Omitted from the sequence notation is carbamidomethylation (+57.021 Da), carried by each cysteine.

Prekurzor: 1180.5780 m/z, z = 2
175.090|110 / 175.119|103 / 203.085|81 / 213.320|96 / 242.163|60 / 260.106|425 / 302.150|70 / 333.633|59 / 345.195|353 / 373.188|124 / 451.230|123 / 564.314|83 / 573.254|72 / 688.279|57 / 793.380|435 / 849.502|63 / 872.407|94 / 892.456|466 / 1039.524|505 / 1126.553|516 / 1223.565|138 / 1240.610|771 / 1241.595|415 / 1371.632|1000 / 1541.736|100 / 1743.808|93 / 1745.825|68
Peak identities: y1 +R at 175.119, y3 +FE at 451.230, y4 +I at 564.314, y6 +ND at 793.380, y7 +V at 892.456, y8 +F at 1039.524, y9 +S at 1126.553, y10 +N at 1240.610, y11 +M at 1371.632, y13 +GI at 1541.736, y15 +AM at 1743.808, y15++ at 872.407, y10-NH3 at 1223.565, int. AM-CO at 175.090, int. AM at 203.085, int. AMG at 260.106, int. AMGI at 373.188
Likeliest peptide: [+43.0058]-TGISSKAMGIMNSFVNDIFER (fairly high)
Modifications: carbamylation on the N-terminus
Precursor mass error: +4.8 ppm
Precursor neutral mass: 2359.141 Da

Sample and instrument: Sampled organism(s): Homo sapiens. The data were collected using HCD fragmentation.